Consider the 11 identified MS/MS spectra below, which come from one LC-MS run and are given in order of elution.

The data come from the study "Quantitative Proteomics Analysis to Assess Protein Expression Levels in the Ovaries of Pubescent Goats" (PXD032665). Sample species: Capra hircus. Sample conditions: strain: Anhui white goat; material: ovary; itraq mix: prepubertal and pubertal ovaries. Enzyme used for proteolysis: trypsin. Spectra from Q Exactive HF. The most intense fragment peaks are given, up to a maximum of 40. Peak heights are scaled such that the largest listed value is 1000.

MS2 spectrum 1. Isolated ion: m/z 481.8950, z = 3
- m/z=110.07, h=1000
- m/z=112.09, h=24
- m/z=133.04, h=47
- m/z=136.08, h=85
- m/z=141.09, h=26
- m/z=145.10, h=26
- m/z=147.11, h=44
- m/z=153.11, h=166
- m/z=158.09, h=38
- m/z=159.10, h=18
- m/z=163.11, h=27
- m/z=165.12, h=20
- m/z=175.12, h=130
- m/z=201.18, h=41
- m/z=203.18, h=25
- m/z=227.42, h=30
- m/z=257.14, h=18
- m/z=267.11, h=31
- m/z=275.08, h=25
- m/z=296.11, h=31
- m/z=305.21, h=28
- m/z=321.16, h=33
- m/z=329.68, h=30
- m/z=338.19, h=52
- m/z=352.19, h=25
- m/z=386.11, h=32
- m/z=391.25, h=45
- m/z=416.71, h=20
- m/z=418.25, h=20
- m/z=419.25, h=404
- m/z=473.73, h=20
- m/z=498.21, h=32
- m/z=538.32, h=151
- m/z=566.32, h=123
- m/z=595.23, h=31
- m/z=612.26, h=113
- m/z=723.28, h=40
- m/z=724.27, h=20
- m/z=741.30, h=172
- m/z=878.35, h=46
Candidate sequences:
- (+304.21)-NFHENC(+57.02)YR | confident
Precursor mass error: -2.5 ppm
Intensity explained: 81%
Assignments: 175.12 y1; 498.21 y3; 612.26 y4; 741.30 y5; 878.35 y6; 419.25 b1; 566.32 b2; 352.19 b3(2+); 416.71 b4(2+); 473.73 b5(2+); 158.09 y1-NH3; 321.16 y2-NH3; 595.23 y4-NH3; 723.28 y5-H2O; 724.27 y5-NH3; 391.25 a1; 538.32 a2; 275.08 int(NC(+57.02)); 110.07 H immonium; 112.09 R-NH3 immonium; 133.04 C(cam) immonium; 136.08 Y immonium; 305.21 intact tag

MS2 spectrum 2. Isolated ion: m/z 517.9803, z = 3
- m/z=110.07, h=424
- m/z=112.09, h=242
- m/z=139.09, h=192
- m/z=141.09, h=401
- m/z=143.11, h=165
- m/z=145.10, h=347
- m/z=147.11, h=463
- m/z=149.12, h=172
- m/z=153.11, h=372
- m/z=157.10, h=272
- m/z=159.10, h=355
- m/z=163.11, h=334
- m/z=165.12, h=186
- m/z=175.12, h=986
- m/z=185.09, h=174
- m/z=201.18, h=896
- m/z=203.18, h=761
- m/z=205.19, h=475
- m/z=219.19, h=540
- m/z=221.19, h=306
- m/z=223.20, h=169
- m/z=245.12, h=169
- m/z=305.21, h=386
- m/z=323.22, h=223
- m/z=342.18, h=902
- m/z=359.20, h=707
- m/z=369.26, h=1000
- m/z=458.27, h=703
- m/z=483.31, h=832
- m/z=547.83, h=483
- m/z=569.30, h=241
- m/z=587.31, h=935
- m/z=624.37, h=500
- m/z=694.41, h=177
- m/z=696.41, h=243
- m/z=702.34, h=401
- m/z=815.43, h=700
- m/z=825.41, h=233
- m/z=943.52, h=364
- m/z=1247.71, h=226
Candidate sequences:
- (+304.21)-K(+304.21)IDEVPSR | confident
Precursor mass error: -3.3 ppm
Intensity explained: 50%
Assignments: 175.12 y1; 359.20 y3; 458.27 y4; 587.31 y5; 702.34 y6; 815.43 y7; 369.26 b1(2+); 483.31 b3(2+); 547.83 b4(2+); 245.12 y2-NH3; 342.18 y3-NH3; 569.30 y5-H2O; 157.10 int(PS-CO); 185.09 int(PS); 112.09 R-NH3 immonium

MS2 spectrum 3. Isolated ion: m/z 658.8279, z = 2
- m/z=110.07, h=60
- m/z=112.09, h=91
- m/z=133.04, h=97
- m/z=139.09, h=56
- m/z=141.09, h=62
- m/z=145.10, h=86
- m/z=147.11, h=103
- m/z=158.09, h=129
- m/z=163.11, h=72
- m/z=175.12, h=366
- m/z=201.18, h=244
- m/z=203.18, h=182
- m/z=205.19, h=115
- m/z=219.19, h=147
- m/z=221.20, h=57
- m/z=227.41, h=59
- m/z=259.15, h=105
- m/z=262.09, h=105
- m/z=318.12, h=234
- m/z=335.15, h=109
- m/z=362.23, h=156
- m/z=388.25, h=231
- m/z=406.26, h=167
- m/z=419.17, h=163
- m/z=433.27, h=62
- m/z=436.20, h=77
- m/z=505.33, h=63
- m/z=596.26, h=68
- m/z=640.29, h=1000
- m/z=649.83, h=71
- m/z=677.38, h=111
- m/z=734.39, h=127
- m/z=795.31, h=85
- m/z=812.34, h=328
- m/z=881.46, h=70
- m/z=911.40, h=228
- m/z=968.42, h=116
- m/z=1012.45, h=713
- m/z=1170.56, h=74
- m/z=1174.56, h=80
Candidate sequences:
- (+304.21)-TVGDGFTC(+57.02)R | confident
Precursor mass error: -6.4 ppm
Intensity explained: 56%
Assignments: 175.12 y1; 335.15 y2; 436.20 y3; 640.29 y5; 812.34 y7; 911.40 y8; 406.26 b1; 505.33 b2; 677.38 b4; 734.39 b5; 881.46 b6; 158.09 y1-NH3; 318.12 y2-NH3; 419.17 y3-NH3; 795.31 y7-NH3; 649.83 precursor-H2O(2+); 262.09 int(TC(+57.02)); 112.09 R-NH3 immonium; 133.04 C(cam) immonium

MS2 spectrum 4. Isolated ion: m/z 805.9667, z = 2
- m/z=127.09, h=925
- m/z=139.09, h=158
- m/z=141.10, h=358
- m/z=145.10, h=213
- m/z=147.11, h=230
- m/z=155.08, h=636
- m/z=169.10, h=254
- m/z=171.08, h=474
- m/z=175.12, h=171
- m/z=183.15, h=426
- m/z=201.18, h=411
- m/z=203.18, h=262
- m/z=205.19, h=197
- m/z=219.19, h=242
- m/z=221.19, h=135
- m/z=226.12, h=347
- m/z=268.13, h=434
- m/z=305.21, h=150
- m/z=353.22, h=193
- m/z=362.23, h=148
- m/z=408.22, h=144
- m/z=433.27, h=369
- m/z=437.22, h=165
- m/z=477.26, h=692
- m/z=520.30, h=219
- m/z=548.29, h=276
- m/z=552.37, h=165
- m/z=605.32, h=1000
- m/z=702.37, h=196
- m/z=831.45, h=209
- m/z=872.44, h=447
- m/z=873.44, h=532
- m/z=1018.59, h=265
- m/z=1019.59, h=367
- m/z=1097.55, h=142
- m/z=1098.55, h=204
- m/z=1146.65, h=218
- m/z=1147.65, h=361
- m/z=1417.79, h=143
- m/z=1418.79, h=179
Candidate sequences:
- (+304.21)-QSPVDIDTK(+304.21) | fairly confident
Precursor mass error: +3.2 ppm
Intensity explained: 8%
Assignments: 552.37 y2; 433.27 b1; 520.30 b2; 831.45 b5

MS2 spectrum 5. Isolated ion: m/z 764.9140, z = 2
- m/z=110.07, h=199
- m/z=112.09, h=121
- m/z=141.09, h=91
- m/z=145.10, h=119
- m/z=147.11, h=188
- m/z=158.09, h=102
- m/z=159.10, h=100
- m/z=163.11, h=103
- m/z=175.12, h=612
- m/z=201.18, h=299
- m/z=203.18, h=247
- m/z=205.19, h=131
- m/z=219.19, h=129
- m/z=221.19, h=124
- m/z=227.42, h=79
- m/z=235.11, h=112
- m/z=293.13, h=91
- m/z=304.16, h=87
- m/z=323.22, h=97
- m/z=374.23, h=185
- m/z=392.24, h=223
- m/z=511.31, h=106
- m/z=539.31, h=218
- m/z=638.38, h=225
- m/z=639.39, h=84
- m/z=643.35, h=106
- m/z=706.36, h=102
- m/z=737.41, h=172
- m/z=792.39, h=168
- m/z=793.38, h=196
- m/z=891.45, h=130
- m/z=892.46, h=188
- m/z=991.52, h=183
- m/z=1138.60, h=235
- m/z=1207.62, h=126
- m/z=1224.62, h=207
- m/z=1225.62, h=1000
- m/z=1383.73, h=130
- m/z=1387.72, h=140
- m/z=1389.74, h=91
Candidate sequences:
- (+304.21)-SFVVSAASATER | confident
Precursor mass error: -4.3 ppm
Intensity explained: 27%
Assignments: 175.12 y1; 304.16 y2; 792.39 y8; 891.45 y9; 392.24 b1; 539.31 b2; 638.38 b3; 158.09 y1-NH3; 511.31 a2; 112.09 R-NH3 immonium

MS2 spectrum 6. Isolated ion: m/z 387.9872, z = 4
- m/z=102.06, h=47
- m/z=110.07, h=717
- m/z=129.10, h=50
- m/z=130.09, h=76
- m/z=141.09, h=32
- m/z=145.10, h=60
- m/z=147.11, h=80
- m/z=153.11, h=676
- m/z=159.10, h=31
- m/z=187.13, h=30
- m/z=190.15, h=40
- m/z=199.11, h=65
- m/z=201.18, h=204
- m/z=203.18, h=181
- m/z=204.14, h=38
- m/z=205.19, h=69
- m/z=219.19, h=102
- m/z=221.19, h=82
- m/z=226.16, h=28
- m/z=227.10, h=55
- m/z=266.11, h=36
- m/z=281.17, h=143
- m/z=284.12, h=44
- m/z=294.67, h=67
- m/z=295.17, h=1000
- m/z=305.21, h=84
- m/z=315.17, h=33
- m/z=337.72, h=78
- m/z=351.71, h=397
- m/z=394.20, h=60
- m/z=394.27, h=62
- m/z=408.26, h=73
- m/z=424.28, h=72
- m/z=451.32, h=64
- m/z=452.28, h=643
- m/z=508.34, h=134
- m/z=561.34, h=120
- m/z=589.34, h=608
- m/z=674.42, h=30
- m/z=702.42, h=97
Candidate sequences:
- (+304.21)-FHIIPEGK(+304.21) | confident
Precursor mass error: -5.7 ppm
Intensity explained: 65%
Assignments: 226.16 y1(2+); 508.34 y2; 452.28 b1; 589.34 b2; 295.17 b2(2+); 702.42 b3; 351.71 b3(2+); 408.26 b4(2+); 424.28 a1; 561.34 a2; 674.42 a3; 199.11 int(PE-CO); 227.10 int(PE); 266.11 int(PEG-H2O); 284.12 int(PEG); 102.06 E immonium; 110.07 H immonium; 305.21 intact tag

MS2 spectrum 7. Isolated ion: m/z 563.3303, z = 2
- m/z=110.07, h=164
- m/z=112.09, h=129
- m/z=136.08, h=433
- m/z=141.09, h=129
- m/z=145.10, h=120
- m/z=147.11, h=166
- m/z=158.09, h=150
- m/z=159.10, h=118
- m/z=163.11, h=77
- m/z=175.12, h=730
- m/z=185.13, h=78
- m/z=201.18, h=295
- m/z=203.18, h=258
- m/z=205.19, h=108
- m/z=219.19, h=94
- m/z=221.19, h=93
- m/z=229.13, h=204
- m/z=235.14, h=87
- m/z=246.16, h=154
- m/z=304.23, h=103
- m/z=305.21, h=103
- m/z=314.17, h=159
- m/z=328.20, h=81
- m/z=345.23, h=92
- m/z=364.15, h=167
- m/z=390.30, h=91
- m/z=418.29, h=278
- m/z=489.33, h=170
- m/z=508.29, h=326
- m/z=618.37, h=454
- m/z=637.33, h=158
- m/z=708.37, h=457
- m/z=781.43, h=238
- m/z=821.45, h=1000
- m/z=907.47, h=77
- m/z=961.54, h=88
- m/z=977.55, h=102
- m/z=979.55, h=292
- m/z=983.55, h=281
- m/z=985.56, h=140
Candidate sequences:
- (+304.21)-LAEYVAR | confident
Precursor mass error: -3.2 ppm
Intensity explained: 52%
Assignments: 175.12 y1; 246.16 y2; 345.23 y3; 508.29 y4; 637.33 y5; 708.37 y6; 418.29 b1; 489.33 b2; 618.37 b3; 781.43 b4; 158.09 y1-NH3; 229.13 y2-NH3; 328.20 y3-NH3; 390.30 a1; 364.15 int(AEY); 112.09 R-NH3 immonium; 136.08 Y immonium; 305.21 intact tag

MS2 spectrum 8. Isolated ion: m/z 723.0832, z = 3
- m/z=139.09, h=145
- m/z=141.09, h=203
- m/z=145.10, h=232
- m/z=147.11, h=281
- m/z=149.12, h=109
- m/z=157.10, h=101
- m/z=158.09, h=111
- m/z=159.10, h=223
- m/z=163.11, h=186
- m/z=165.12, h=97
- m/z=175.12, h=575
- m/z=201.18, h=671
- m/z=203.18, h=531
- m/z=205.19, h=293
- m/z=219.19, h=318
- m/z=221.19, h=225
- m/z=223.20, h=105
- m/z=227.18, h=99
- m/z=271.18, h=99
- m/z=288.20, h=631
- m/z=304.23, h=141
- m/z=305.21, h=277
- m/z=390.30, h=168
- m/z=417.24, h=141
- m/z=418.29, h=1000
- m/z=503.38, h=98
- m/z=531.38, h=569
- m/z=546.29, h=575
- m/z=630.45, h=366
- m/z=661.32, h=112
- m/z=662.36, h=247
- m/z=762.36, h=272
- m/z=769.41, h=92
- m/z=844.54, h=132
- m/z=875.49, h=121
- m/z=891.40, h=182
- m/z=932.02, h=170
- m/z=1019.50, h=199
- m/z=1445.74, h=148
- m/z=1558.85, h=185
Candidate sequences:
- (+304.21)-LLVVDK(+304.21)ETDEELR | confident
Precursor mass error: -3.7 ppm
Intensity explained: 54%
Assignments: 175.12 y1; 288.20 y2; 417.24 y3; 546.29 y4; 661.32 y5; 762.36 y6; 891.40 y7; 662.36 y8(2+); 769.41 y10(2+); 875.49 y12(2+); 418.29 b1; 531.38 b2; 630.45 b3; 844.54 b5; 158.09 y1-NH3; 271.18 y2-NH3; 932.02 b11-NH3(2+); 390.30 a1; 503.38 a2

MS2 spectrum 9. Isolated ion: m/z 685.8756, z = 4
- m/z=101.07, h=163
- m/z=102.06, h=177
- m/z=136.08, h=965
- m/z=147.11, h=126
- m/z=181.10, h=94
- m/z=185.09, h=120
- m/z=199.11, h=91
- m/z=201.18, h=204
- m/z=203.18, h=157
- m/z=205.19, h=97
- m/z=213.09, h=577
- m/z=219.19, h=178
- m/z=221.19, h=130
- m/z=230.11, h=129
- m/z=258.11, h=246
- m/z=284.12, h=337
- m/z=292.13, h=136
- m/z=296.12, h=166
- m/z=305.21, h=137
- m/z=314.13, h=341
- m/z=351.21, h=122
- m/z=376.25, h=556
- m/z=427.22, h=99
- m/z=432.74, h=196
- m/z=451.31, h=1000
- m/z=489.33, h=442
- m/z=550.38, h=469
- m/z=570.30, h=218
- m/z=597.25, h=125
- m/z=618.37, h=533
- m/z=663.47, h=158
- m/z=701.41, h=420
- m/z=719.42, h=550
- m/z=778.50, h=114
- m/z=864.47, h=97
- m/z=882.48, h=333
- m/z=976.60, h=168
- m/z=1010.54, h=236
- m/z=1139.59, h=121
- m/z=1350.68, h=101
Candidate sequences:
- (+304.21)-AIETYQEAASLPDAPTDLVK(+304.21) | confident
Precursor mass error: -2.2 ppm
Intensity explained: 87%
Assignments: 451.31 y1; 550.38 y2; 663.47 y3; 778.50 y4; 976.60 y6; 376.25 b1; 489.33 b2; 618.37 b3; 719.42 b4; 882.48 b5; 1010.54 b6; 1139.59 b7; 701.41 b4-H2O; 864.47 b5-H2O; 1350.68 b10-H2O; 181.10 int(PT-H2O); 185.09 int(PD-CO); 199.11 int(PT); 213.09 int(PD); 230.11 int(AAS); 258.11 int(QE); 284.12 int(PDA); 292.13 int(YQ); 296.12 int(PTD-H2O); 314.13 int(PTD); 427.22 int(PTDL); 597.25 int(PDAPTD); 101.07 Q immonium; 102.06 E immonium; 136.08 Y immonium; 305.21 intact tag

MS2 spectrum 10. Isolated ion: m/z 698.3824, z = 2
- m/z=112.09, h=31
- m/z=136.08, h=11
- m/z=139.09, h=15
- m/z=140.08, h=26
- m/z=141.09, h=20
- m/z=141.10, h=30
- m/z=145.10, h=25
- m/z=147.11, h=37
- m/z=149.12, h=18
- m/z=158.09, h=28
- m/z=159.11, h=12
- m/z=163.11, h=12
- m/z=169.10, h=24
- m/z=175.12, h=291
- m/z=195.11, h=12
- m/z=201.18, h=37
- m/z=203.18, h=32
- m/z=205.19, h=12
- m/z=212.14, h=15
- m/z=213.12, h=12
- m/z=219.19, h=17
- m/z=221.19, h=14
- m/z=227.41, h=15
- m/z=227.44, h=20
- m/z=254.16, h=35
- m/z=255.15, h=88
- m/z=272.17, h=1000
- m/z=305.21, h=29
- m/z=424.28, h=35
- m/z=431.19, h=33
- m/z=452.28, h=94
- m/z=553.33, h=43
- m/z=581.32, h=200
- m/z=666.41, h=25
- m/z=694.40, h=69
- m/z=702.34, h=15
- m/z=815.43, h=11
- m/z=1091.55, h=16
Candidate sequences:
- (+304.21)-FELPAFDPR | confident
Precursor mass error: +0.1 ppm
Intensity explained: 83%
Assignments: 175.12 y1; 272.17 y2; 702.34 y6; 815.43 y7; 452.28 b1; 581.32 b2; 694.40 b3; 158.09 y1-NH3; 255.15 y2-NH3; 424.28 a1; 553.33 a2; 666.41 a3; 141.10 int(PA-CO); 169.10 int(PA); 431.19 int(PAFD); 112.09 R-NH3 immonium; 305.21 intact tag

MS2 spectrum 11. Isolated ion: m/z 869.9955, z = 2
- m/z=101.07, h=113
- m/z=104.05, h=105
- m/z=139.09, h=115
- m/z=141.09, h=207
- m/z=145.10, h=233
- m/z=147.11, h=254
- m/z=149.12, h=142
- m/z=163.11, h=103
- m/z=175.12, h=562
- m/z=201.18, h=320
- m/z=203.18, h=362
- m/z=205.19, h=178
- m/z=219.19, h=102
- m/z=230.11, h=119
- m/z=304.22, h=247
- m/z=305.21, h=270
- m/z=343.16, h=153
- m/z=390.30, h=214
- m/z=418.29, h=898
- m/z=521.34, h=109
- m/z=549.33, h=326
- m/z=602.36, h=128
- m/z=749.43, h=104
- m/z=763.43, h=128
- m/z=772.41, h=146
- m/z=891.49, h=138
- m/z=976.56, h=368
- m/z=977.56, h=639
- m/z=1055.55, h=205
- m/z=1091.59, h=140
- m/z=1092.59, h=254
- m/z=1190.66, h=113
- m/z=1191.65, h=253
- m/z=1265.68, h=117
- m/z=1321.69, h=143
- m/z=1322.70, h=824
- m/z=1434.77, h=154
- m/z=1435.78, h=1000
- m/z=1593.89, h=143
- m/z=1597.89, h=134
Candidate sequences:
- (+304.21)-LMVDQVFTQVVR | confident
Precursor mass error: +0.6 ppm
Intensity explained: 35%
Assignments: 175.12 y1; 602.36 y5; 749.43 y6; 976.56 y8; 1091.59 y9; 1190.66 y10; 1321.69 y11; 418.29 b1; 549.33 b2; 763.43 b4; 891.49 b5; 390.30 a1; 343.16 int(VDQ); 101.07 Q immonium; 104.05 M immonium